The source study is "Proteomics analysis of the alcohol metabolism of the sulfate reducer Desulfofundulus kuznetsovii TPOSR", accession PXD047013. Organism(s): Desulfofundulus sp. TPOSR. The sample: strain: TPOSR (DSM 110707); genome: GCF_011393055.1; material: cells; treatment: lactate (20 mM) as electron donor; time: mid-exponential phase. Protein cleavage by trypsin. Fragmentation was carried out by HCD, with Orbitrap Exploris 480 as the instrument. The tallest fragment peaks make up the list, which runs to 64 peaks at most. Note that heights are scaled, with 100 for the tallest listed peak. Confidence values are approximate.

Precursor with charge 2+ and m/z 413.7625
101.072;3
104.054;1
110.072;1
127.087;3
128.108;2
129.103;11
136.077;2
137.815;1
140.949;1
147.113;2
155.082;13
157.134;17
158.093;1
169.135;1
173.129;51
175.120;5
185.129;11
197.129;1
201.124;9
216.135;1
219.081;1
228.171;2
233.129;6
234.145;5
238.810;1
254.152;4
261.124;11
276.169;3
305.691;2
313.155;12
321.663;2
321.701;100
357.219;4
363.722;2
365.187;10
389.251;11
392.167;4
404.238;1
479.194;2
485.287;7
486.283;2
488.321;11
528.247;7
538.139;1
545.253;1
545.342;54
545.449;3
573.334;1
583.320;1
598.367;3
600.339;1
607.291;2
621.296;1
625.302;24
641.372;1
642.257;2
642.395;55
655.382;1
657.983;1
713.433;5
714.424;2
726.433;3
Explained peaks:
175.120 y_1
276.169 y_2
389.251 y_3
488.321 y_4
545.342 y_5
642.395 y_6
321.701 y_6++
713.433 y_7
357.219 y_7++
185.129 b_2
158.093 y_1-NH3
157.134 a_2
127.087 int(PG-CO)
155.082 int(PG)
254.152 int(PGV)
First choice: IAPGVITR
Probability: 99%
Formula: C37H67N11O10
Monoisotopic mass: 825.5072 Da
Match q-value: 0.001